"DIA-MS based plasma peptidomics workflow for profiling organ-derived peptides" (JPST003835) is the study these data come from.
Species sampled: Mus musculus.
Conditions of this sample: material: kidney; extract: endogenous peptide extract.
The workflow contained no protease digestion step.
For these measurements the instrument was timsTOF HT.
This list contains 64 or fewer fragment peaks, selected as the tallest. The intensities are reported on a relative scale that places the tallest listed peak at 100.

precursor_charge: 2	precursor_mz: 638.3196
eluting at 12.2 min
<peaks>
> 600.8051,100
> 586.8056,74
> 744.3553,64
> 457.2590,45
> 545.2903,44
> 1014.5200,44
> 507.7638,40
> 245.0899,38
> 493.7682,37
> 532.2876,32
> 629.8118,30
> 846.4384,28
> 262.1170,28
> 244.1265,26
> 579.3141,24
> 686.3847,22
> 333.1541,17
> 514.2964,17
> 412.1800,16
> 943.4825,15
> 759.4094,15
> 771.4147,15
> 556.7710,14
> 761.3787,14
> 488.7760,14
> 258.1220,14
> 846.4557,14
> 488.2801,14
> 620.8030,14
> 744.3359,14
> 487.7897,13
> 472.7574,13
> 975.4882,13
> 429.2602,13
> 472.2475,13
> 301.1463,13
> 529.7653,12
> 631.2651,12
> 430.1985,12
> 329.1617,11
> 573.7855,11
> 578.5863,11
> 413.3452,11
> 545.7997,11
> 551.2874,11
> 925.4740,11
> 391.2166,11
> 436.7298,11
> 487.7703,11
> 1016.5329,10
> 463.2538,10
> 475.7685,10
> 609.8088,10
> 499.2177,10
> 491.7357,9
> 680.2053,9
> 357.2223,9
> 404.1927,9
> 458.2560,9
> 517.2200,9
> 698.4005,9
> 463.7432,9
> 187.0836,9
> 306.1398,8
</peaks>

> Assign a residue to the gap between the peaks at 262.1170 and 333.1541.
Spacing 71.0371 -> alanine (A), residue mass 71.0371.

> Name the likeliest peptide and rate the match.
1) GEDKSNIKAAWG 99%

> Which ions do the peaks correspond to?
int(DK) 244.1265, int(AW) 258.1220, y(2)+ 262.1170, int(AAW) 329.1617, y(3)+ 333.1541, y(4)+ 404.1927, b(4)-H2O+ 412.1800, b(4)+ 430.1985, b(8)++ 436.7298, int(KAAW) 457.2590, b(9)++ 472.2475, y(9)++ 487.7703, b(5)-H2O+ 499.2177, b(10)++ 507.7638, b(5)+ 517.2200, y(5)+ 532.2876, y(10)++ 545.2903, b(11)++ 600.8051, y(11)++ 609.8088, precursor-NH3++ 629.8118, b(6)+ 631.2651, b(7)+ 744.3553, y(7)+ 759.4094, y(8)+ 846.4384, b(9)-H2O+ 925.4740, b(9)+ 943.4825, b(10)+ 1014.5200

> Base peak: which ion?
m/z 600.8051 corresponds to b(11)++, i.e. the first 11 residues (GEDKSNIKAAW), charge 2+.

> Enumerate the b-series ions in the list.
b4, b5, b6, b7, b8, b9, b10 and b11.

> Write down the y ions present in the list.
y2, y3, y4, y5, y7, y8, y9, y10 and y11.